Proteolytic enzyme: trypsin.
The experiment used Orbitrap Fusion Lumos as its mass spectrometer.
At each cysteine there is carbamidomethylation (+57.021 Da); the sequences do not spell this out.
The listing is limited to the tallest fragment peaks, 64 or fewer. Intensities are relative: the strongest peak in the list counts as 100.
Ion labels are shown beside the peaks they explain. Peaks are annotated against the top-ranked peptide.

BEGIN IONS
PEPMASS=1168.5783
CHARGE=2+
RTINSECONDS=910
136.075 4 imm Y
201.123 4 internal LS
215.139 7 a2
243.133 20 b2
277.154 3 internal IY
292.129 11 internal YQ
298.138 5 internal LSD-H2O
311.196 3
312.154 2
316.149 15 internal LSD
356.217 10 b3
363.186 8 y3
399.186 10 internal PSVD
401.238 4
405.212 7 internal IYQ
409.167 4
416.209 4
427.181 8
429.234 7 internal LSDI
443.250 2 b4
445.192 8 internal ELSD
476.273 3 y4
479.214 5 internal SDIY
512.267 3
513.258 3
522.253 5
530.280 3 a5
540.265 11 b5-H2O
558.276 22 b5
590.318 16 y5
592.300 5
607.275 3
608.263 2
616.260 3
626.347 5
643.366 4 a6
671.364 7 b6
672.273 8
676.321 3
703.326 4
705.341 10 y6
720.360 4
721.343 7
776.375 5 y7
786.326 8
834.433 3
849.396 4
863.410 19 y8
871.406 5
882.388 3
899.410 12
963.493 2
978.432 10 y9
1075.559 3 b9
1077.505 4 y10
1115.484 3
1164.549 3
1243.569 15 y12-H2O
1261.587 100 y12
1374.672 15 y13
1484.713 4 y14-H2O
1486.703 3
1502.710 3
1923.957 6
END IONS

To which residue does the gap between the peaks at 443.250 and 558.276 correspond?
The interval measures 115.026 and matches aspartate (D), residue mass 115.027.

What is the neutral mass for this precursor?
2335.142 Da, the result of (m/z minus 1.00728) times 2.

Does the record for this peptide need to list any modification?
Negative.

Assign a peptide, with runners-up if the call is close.
- LELSDIYQIPSVDSADNLSEK - 99%

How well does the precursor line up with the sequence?
With a calculated m/z of 1168.5788, the error comes to -0.5 ppm.

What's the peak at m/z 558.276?
m/z 558.276 represents b5, namely the first 5 residues (LELSD), charge 1+.

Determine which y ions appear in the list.
y3, y4, y5, y6, y7, y8, y9, y10, y12 and y13.

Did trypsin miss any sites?
Zero.